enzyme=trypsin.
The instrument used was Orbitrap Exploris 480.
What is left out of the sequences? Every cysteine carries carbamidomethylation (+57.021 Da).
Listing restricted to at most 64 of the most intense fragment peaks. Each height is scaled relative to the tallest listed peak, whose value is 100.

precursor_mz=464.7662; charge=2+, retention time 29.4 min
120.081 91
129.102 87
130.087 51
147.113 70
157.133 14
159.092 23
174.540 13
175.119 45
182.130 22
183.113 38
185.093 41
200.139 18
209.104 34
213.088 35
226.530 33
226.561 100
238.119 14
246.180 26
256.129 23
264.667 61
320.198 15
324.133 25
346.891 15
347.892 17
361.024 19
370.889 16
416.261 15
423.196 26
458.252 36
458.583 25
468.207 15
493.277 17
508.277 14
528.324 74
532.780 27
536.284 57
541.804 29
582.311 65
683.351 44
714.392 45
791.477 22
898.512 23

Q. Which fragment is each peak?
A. y1 +K at 147.113; y2 +V at 246.180; y7 at 791.477; b2 +HA at 209.104; b3 +D at 324.133; b4 +V at 423.196; b5 +L at 536.284; b6 +F at 683.351; y1-18 at 129.102; y1-17 at 130.087; imm. F at 120.081

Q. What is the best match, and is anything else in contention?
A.
1. HADVLFVK (prob. 99%)

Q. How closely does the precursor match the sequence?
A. Error 0.0 ppm vs. calculated m/z 464.7662.

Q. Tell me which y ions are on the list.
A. y1, y2 and y7.

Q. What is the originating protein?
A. HAD-like protein (DAEQUDRAFT_725974, A0A165QVK5, Daedalea quercina), residues 185 to 192; the same sequence is also encoded elsewhere (other genes: 1).

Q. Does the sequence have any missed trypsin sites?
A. Zero missed sites.